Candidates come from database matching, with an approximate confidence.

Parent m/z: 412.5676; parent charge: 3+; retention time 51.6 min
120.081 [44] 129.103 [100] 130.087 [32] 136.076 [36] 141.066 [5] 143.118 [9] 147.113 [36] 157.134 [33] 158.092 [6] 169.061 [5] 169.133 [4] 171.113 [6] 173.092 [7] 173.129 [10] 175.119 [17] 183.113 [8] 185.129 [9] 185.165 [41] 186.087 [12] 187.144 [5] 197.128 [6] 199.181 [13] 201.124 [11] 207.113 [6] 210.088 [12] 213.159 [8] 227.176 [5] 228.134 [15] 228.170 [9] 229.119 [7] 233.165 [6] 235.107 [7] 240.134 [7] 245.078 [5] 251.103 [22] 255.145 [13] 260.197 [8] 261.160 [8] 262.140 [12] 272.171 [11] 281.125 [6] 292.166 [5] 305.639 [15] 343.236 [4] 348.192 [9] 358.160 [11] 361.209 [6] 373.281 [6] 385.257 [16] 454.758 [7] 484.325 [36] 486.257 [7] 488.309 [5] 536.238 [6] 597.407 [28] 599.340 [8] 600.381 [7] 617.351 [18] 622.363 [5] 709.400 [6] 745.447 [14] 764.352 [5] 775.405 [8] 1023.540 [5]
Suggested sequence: VIDYKEDLIK [99%]
Elemental formula: C57H94N12O18
Theoretical neutral mass: 1234.6809 Da
Cleavages seen: 8 of 9
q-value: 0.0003
Observed mass: 1234.681 Da
Residues the ladder does not order: V1-I2
Fragment ions: y1-H2O+ at 129.103; y1-NH3+ at 130.087; imm Y at 136.076; y1+ at 147.113; a2+ at 185.165; y3++ at 187.144; b2+ at 213.159; y2+ at 260.197; int EDL at 358.160; y3+ at 373.281; y7++ at 454.758; int KEDL at 486.257; y4+ at 488.309; int DYKE at 536.238; y5-H2O+ at 599.340; y5+ at 617.351; y6+ at 745.447; y8+ at 1023.540

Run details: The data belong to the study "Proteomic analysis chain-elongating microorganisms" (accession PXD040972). Experimental condition: organism: Clostridium kluyveri-dominated enrichment culture; material: cell pellet; medium: mineral medium. The sample was digested using trypsin. MS2 spectra: HCD, acquired on Q Exactive.